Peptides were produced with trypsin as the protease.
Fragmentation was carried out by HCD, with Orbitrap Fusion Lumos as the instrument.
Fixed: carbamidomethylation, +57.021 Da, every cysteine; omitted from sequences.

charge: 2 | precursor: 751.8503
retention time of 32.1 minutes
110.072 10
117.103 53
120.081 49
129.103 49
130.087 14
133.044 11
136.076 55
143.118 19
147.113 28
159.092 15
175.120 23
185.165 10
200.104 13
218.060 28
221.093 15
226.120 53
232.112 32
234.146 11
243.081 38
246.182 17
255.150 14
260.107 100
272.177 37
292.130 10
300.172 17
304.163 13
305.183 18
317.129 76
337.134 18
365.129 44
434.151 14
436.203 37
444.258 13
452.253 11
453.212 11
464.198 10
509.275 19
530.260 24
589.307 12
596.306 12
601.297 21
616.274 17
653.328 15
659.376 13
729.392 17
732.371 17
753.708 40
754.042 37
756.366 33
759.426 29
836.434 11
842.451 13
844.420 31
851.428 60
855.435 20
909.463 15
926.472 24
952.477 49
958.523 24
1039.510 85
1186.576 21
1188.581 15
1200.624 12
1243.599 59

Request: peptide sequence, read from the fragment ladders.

Converting the precursor at m/z 751.8503 (2+) to neutral mass gives 1501.686 Da.

In the y series, reading runs from the C-terminus and begins at water plus a proton (19.018):
y1 147.113: +128.095 = K
y3 305.183: +158.070 = a gap that fits A + S, or G + T (order open)
y4 452.253: +147.070 = F
y5 509.275: +57.022 = G
y6 596.306: +87.031 = S
y7 653.328: +57.022 = G
y9 851.428: +198.100 = a gap that fits P + T (order open)
y10 952.477: +101.049 = T
y11 1039.510: +87.033 = S
y12 1186.576: +147.066 = F
y13 1243.599: +57.023 = G
Beyond the last y ion, up to the whole peptide (MH+): 259.09 = a gap that fits C(+57.02) + V, or M + Q (order open)

Reading from the N-terminal end, the b series starts at a proton (1.007):
b2 260.107: +259.100 = a gap that fits C(+57.02) + V, or M + Q (order open)
b3 317.129: +57.022 = G
b4 464.198: +147.069 = F

That gives <259.100>GFST<198.100>GSGF<158.070>K; these steps do not settle the rest.

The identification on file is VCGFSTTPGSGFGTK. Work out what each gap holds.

VC(cam) weighs 259.099, for the gap of 259.100.
TP weighs 198.100, for the gap of 198.100.
GT weighs 158.069, for the gap of 158.070.
The peptide's calculated mass is 1501.687 Da.

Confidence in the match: 0.99
Matched peaks:
120.081  immonium F
129.103  y1-H2O
130.087  y1-NH3
133.044  immonium C(cam)
147.113  y1
232.112  a2
260.107  b2
292.130  GFS internal
305.183  y3
317.129  b3
365.129  CGF internal
436.203  a4
452.253  y4
464.198  b4
509.275  y5
596.306  y6
653.328  y7
732.371  y8-H2O
851.428  y9
952.477  y10
1039.510  y11
1186.576  y12
1243.599  y13